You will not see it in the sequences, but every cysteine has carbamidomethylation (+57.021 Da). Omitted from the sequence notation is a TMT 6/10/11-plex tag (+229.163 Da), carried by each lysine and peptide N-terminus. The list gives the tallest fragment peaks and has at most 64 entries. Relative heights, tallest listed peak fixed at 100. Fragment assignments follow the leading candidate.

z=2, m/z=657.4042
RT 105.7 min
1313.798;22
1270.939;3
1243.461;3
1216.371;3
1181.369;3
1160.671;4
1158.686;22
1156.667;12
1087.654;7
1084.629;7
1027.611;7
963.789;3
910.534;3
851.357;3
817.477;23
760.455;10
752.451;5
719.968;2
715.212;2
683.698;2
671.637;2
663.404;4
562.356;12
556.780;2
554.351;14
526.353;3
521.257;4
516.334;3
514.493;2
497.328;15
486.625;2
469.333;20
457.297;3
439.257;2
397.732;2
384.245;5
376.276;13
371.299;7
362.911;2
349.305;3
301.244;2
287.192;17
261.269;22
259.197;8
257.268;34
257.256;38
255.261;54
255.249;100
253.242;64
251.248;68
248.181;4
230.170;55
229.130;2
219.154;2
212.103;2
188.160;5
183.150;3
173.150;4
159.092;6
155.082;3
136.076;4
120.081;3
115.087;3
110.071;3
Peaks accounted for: y1 +K at 376.276; y2 +W at 562.356; y3 +T at 663.404; y4 +P at 760.455; y5 +G at 817.477; y7 +PL at 1027.611; b1 +G at 287.192; b2 +P at 384.245; b3 +L at 497.328; b4 +G at 554.351; b6 +PT at 752.451; a1 at 259.197; a3 at 469.333; a4 at 526.353; precursor at 1313.798; immonium W at 159.092; whole tag at 230.170
ID: GPLGPTWK, probability 99%
Mods: only the fixed ones | Precursor mass error: +2.2 ppm | Explained intensity: 31% | Backbone bonds with an ion: 7 of 7 | From protein: Phosphatidylinositol transfer protein beta isoform (A0A3Q2DGJ6) | Observed mass: 1312.794 Da | Order taken from the database: none

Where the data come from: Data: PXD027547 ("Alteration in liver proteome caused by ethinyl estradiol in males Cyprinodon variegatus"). The analysed material came from Cyprinodon variegatus. The study asks how the synthetic estrogen ethinyl estradiol changes the liver proteome of adult male sheepshead minnow. Fish were exposed to 100 ng/L ethinyl estradiol or a DMSO solvent control for 7 days. Five pools per treatment, each of three fish, were labelled in one TMT10-plex set and split into 8 fractions. Sample details: run type: fraction series; material: liver; sex: male; TMT mix: 5 ethinyl estradiol 100 ng/L pools and 5 solvent control (DMSO) pools; time: 7 days exposure. Enzyme: trypsin. Run on LTQ Orbitrap Elite.